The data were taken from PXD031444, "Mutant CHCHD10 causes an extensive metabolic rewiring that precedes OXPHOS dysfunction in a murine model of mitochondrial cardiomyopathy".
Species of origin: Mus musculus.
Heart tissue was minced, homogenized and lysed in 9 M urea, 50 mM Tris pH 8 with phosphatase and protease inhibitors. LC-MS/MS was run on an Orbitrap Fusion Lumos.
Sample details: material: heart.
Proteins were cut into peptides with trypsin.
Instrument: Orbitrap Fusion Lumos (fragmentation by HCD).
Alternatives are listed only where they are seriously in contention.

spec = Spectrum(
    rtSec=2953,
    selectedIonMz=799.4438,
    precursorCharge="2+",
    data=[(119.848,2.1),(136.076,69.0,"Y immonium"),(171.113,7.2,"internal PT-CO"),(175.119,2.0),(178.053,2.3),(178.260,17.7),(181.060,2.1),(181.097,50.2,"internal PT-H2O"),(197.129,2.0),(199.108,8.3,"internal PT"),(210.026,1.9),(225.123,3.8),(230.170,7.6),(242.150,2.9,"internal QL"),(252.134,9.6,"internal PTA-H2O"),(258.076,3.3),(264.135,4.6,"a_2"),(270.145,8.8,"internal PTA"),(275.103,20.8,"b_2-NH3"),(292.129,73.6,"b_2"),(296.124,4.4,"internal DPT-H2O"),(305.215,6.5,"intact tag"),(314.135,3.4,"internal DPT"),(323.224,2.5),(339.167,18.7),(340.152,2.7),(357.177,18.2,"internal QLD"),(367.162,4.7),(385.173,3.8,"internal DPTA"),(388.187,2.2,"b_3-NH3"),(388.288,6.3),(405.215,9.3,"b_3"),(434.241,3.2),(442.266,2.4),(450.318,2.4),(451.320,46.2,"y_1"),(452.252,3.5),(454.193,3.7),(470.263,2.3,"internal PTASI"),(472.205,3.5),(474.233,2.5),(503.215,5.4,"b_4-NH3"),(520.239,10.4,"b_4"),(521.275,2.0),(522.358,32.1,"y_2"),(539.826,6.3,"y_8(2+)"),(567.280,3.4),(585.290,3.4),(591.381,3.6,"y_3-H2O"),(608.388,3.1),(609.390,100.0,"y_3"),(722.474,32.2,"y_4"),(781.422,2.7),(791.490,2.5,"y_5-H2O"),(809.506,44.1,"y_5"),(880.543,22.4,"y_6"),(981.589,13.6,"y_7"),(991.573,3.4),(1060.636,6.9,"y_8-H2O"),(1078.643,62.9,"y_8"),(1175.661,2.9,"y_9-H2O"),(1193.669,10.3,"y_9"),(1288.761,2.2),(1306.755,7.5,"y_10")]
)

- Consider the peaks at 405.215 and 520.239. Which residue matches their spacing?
  The spacing of 115.024 matches aspartate (D), whose residue mass is 115.027.

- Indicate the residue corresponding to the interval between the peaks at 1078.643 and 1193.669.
  Observed 115.026, residue mass 115.027, matched to aspartate (D).

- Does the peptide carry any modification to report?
  Yes, it carries a TMTpro tag on K12.

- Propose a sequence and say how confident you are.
  YQLDPTASISAK[TMTpro]
Match confidence: 99%